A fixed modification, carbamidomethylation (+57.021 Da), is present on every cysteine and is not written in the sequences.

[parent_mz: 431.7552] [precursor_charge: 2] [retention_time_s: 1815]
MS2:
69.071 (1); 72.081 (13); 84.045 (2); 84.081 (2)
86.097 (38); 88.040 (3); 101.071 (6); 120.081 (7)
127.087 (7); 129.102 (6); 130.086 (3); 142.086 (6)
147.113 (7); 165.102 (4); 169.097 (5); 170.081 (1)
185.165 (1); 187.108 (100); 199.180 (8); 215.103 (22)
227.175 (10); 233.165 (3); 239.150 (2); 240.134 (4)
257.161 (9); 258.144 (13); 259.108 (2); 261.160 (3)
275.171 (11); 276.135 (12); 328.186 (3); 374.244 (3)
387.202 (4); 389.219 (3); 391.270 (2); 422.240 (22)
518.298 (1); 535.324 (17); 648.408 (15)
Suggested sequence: DVILFQK
Est. probability: 0.99
Mods: none
Formula: C41H67N9O11
Calculated monoisotopic mass: 861.4960 Da
Neutral mass: 861.496 Da
What each peak is: 72.081 -> imm V, 84.045 -> imm Q-NH3, 84.081 -> imm K-NH3, 86.097 -> imm L/I, 88.040 -> a(1), 101.071 -> imm Q, 120.081 -> imm F, 129.102 -> y(1)-H2O, 130.086 -> y(1)-NH3, 147.113 -> y(1), 187.108 -> a(2), 199.180 -> int IL-CO, 215.103 -> b(2), 227.175 -> int IL, 233.165 -> int LF-CO, 257.161 -> y(2)-H2O, 258.144 -> y(2)-NH3, 261.160 -> int LF, 275.171 -> y(2), 276.135 -> int FQ, 328.186 -> b(3), 374.244 -> y(6)++, 389.219 -> int LFQ, 422.240 -> y(3), 518.298 -> y(4)-NH3, 535.324 -> y(4), 648.408 -> y(5)

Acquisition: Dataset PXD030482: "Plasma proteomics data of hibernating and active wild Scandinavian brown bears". The sample comes from Ursus arctos arctos. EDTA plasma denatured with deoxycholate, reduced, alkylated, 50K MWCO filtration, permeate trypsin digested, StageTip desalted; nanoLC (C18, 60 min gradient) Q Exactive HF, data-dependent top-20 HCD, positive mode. Sample details: material: blood plasma (EDTA); extract: 50K MWCO filter permeate. The proteins were cleaved with trypsin. Note that the data were acquired on Q Exactive HF with HCD fragmentation.